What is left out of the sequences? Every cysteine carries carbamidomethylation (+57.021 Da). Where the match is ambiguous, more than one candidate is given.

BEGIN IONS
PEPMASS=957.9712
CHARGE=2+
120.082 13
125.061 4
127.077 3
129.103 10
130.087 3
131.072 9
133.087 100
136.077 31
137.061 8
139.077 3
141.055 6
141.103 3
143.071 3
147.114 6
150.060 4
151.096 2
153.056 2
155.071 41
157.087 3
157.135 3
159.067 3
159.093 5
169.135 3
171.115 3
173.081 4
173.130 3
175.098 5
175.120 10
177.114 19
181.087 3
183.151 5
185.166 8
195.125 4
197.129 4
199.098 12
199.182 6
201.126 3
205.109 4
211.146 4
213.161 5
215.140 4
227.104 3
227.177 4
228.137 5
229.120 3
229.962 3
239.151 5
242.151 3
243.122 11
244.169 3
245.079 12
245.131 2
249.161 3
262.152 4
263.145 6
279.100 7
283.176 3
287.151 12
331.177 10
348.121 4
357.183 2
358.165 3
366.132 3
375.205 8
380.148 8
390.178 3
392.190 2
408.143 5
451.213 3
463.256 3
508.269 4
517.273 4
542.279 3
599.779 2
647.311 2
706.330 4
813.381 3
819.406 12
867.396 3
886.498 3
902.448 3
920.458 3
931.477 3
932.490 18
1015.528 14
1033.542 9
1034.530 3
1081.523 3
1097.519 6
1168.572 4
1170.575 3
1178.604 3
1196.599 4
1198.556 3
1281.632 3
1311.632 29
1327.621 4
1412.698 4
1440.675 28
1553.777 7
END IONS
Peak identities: Y immonium at 136.077; y1 at 150.060; a2 at 183.151; b2 at 211.146; y2 at 263.145; internal EDI at 358.165; internal TYD at 380.148; internal YDE at 408.143; b9-H2O++ at 508.269; b9++ at 517.273; b11-H2O++ at 647.311; b7 at 819.406; b8 at 932.490; b9-H2O at 1015.528; b9 at 1033.542; b10-H2O at 1178.604; b10 at 1196.599; b11 at 1311.632; b12 at 1440.675
Plausible peptides:
1. IPIHNEDITYDELVLM (prob. 90%)
Molecular formula: C86H135N19O28S; Measured neutral mass: 1913.928 Da; Cleavage: one end was not made by the enzyme; Residues the ladder does not order: I1-P2, I3-D7, L13-V14

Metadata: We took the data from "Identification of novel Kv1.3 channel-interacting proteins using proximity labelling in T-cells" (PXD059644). organism=Homo sapiens. Proximity-labelling proteomics to find proteins interacting with the Kv1.3 potassium channel in Jurkat T cells. TurboID was fused to the N or C terminus of Kv1.3, or to a C-terminal fusion lacking the PDZ-binding motif, and stably expressed. Biotinylated proteins (streptavidin pull-down) and whole-cell proteomes were compared with untransduced control cells (n=3 per group). The sample: strain: Jurkat clone E6-1; material: cells; medium: RPMI-1640 with 10% FBS. Digest: trypsin. For these measurements the instrument was Q Exactive. Peaks come from MaxQuant's processed lists, in which most multiply charged fragments are given as 1+.